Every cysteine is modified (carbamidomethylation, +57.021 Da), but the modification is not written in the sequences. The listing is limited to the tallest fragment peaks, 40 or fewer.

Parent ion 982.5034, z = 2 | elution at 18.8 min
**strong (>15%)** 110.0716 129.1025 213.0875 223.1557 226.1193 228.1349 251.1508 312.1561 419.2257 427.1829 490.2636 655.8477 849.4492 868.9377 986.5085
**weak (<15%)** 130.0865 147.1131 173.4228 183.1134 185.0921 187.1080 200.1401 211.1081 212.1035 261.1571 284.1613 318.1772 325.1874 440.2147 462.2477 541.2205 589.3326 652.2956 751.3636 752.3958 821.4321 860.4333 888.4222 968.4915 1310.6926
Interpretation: INPDVDPQVHPYVATGNK, probability 0.99
Theoretical neutral mass: 1962.9799 Da
Mass error: +6.3 ppm
Explained intensity: 85%
Cleavages seen: 14 of 17
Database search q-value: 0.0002
Neutral mass: 1962.992 Da
Peak labels: 110.0716: immonium H; 129.1025: y1-H2O; 130.0865: y1-NH3; 147.1131: y1; 185.0921: int. PD-CO; 200.1401: a2; 211.1081: b2-NH3; 212.1035: int. NP; 213.0875: int. PD; 226.1193: int. PQ; 228.1349: b2; 261.1571: y2; 312.1561: int. PDV; 318.1772: y3; 325.1874: b3; 419.2257: y4; 427.1829: int. PDVD; 440.2147: b4; 462.2477: int. PQVH; 490.2636: y5; 589.3326: y6; 652.2956: int. PDVDPQ; 655.8477: y12^2; 751.3636: b7; 752.3958: y7; 849.4492: y8; 868.9377: y16^2; 968.4915: y9-H2O; 986.5085: y9; 1310.6926: y12

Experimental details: The sample under study is from Arabidopsis thaliana. Experimental condition: strain: T87 cell line; material: cultured cells; genotype: stably expressing 3xFLAG-10xHis-NRPE1 and GFP; extract: anti-FLAG affinity purified Pol V complex; medium: JPL3 medium. The enzyme used for digestion was trypsin. Acquisition: HCD on Q Exactive.